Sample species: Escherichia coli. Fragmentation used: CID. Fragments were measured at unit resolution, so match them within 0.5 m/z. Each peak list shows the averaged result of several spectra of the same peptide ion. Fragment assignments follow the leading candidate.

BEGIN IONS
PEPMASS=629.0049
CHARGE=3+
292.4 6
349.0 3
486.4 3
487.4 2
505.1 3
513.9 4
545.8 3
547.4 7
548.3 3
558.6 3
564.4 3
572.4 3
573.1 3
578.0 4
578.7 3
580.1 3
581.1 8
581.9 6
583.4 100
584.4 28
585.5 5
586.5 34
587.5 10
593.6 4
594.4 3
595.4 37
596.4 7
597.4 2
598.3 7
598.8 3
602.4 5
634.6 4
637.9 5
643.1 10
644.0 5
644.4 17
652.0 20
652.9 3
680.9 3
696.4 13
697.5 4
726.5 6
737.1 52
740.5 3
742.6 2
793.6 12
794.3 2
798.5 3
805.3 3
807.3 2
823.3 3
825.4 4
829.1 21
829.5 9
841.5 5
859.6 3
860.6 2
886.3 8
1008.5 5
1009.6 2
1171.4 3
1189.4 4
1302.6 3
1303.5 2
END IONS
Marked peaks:
486.4,y4
583.4,y5 +P
696.4,y6 +L
859.6,y7 +Y
829.1,y14(2+)
740.5,b6
1189.4,b10
595.4,b10(2+)
1302.6,b11 +L
652.0,b11(2+)
1008.5,b9-18
643.1,b11-18(2+)
584.4,y5 isotope
697.5,y6 isotope
860.6,y7 isotope
1009.6,b9-18 isotope
1303.5,b11 isotope
Peptide call: EVM[+15.9949]NHITANYLPLVVR, almost certain, 99%
Elemental formula: C84H137N23O24S
Calculated mass: 1883.9928 Da
Share of listed intensity explained: 47%
Cleavages seen: 6 of 15
From protein: Sensor histidine kinase RcsC (rcsC, P0DMC5)